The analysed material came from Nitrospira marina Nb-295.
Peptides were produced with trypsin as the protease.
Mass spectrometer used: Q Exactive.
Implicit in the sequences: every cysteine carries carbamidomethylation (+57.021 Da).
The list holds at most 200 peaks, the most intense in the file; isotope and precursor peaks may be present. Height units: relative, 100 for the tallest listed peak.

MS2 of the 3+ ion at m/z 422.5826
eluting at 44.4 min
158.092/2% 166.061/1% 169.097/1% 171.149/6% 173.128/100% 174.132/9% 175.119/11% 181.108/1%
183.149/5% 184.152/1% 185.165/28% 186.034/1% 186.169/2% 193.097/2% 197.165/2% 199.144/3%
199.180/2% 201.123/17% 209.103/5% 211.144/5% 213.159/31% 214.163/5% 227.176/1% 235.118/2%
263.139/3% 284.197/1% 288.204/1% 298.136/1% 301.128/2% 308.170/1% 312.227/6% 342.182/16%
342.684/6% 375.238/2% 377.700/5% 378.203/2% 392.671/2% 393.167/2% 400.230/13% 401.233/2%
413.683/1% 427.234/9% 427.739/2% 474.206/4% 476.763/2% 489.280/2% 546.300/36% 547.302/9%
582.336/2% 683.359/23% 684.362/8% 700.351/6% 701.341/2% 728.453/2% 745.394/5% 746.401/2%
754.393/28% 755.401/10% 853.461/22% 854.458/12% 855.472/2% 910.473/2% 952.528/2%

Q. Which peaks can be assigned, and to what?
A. y1 +R at 175.119 | y2 +L at 288.204 | y3 +S at 375.238 | y4 +N at 489.280 | y5 +G at 546.300 | y6 +H at 683.359 | y6^2 at 342.182 | y7 +A at 754.393 | y7^2 at 377.700 | y1-NH3 at 158.092 | y6^2 M+1 at 342.684 | y7^2 M+1 at 378.203 | y5 M+1 at 547.302 | y6 M+1 at 684.362 | y7 M+1 at 755.401

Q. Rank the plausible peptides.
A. TILIAAHGNSLR, high

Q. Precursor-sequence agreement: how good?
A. The mass error is +0.6 ppm, as the calculated m/z is 422.5823.

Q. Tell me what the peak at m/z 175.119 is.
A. Assignment for m/z 175.119: y1, i.e. the last residue (R), charge 1+.

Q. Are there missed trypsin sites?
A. The peptide contains none.